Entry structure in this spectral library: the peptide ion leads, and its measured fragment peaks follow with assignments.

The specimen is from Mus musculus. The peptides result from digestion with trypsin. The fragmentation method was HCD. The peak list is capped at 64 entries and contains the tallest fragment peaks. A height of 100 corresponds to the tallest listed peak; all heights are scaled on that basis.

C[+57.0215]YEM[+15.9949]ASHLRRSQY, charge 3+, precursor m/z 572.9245
101.071   6 (imm. Q)
102.001   5
102.055   11 (imm. E)
107.050   3
110.072   13 (imm. H)
116.017   9
129.066   4
129.102   17
130.087   8
133.043   40 (a1)
136.076   46 (imm. Y)
144.011   4
147.113   11
161.038   9
188.071   8
190.086   3
195.077   5
205.097   13
213.087   4
214.119   4
217.137   5
233.092   5
234.058   5
251.085   17
265.118   4
278.096   11
279.080   44
293.113   5 (y2-NH3)
296.106   100 (a2)
307.075   5
324.101   8 (b2)
453.145   4 (b3)
471.749   5 (y7-NH3 2+)
477.764   6
480.262   7 (y7 2+)
499.287   10
515.266   4 (y8-NH3 2+)
519.283   8
523.779   9 (y8 2+)
545.920   7
551.285   4
553.273   4 (y4)
558.288   4
559.297   21 (y9 2+)
566.285   6
574.800   8
575.295   6
583.805   29
592.301   7
600.815   39 (y10-CH4SO 2+)
615.804   6
622.318   14
632.815   11 (y10 2+)
647.817   10
656.331   19
665.336   98 (y11-CH4SO 2+)
688.331   5 (y11-H2O 2+)
692.349   5 (y5-NH3)
697.335   16 (y11 2+)
738.355   4
746.867   29
779.369   4
805.432   7 (y6-NH3)
942.487   5 (y7-NH3)
Match probability: 99%

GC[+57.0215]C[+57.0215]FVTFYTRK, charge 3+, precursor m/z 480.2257
101.071   34
110.072   7
115.087   5
116.017   5
120.081   100 (imm. F)
127.051   4
129.103   21 (y1-H2O)
130.087   7 (y1-NH3)
133.043   35 (imm. C(cam))
136.076   26 (imm. Y)
144.081   7
147.113   10 (y1)
156.012   5
161.038   5
175.119   6
178.065   5
184.007   7
185.165   4
189.103   8
190.065   13 (a2)
196.072   6
199.181   5
201.033   23
201.124   6 (internal VT)
217.097   9
218.060   21 (b2)
219.149   19 (internal FV-CO)
221.129   15 (internal TF-CO)
235.090   7
241.129   4
247.144   6 (internal FV)
249.124   5 (internal TF)
263.085   12
276.167   10
280.112   87 (internal C[+57.0215]F-CO)
283.145   4
284.166   4 (y4 2+)
286.187   5 (y2-NH3)
287.081   19
303.214   4 (y2)
308.107   37 (internal C[+57.0215]F)
321.069   5 (internal C[+57.0215]C[+57.0215])
357.700   6 (y5 2+)
378.090   9 (b3)
379.179   4
387.235   8 (y3-NH3)
404.262   21 (y3)
407.176   14 (internal C[+57.0215]FV)
408.224   5 (y6 2+)
434.149   5
439.231   21
468.137   6 (internal C[+57.0215]C[+57.0215]F)
521.317   4
550.298   5 (y4-NH3)
567.325   54 (y4)
586.299   17
687.346   21
714.394   42 (y5)
771.414   4
786.416   11
798.418   6 (y6-NH3)
815.442   63 (y6)
896.503   4 (y7-H2O)
914.510   29 (y7)
Match probability: 99%